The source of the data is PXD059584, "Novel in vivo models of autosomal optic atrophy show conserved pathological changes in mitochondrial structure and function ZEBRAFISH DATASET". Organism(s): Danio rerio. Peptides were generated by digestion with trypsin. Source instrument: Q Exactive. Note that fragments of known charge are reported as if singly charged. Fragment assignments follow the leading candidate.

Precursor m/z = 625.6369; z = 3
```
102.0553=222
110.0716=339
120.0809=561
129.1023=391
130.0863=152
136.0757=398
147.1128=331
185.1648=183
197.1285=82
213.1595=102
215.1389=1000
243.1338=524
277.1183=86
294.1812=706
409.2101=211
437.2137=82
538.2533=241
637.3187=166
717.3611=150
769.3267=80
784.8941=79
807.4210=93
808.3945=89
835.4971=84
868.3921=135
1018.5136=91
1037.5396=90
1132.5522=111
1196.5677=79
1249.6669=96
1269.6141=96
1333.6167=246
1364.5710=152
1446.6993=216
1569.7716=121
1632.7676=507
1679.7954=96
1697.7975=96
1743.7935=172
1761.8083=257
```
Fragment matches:
102.06 → imm. E
110.07 → imm. H
120.08 → imm. F
129.10 → y1-H2O
130.09 → y1-NH3
147.11 → y1
185.16 → internal LV-CO
213.16 → internal LV
215.14 → a2
243.13 → b2
294.18 → y2
409.21 → y3
437.21 → internal ADLH
538.25 → y4
637.32 → y5
807.42 → y7
1018.51 → y9-CH4SO
1196.57 → y10
1269.61 → y11-CH4SO
1333.62 → y11
1446.70 → y12
1632.77 → y14
1743.79 → y15-H2O
1761.81 → y15
Best candidate: LEADLHNM[+15.9949]QGLVEDFK (99%)
Monoisotopic mass: 1873.8880 Da
Matched intensity: 78%
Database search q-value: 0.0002
Species: Danio rerio
Precursor neutral mass: 1873.889 Da
Stretches of unproven order: A3-D4, N7-Q9, G10-L11